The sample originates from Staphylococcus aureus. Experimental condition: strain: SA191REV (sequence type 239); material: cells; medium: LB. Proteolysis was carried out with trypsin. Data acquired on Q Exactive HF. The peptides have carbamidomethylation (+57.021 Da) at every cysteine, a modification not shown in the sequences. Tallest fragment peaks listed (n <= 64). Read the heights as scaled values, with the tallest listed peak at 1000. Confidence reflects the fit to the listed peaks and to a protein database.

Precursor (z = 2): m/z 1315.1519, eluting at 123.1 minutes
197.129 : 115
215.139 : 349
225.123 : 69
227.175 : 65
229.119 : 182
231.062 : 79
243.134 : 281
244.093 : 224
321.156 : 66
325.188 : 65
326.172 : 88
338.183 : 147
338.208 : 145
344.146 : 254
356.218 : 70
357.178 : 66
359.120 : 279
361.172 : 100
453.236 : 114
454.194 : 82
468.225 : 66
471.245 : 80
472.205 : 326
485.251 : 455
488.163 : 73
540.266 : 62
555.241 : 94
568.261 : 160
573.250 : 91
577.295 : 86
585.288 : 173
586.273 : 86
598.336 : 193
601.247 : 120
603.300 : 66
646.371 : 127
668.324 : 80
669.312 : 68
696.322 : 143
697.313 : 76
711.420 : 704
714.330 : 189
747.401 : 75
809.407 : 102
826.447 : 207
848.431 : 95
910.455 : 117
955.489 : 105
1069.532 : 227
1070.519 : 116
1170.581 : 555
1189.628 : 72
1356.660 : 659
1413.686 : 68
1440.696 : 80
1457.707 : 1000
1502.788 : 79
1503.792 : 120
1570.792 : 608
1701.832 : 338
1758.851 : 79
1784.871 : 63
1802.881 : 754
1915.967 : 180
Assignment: IENQEGIDN(deam)IAEILEVSDGLMVAR
Estimated confidence: 40%
Not ruled out: IENQ(deam)EGIDNIAEILEVSDGLMVAR (prob. 10%)
Marked peaks for the first candidate: {"215.139": "a2", "225.123": "b2-H2O", "243.134": "b2", "357.178": "b3", "646.371": "y6", "848.431": "y8", "1189.628": "y11", "1440.696": "b13", "1502.788": "y14", "1503.792": "y14 isotope"}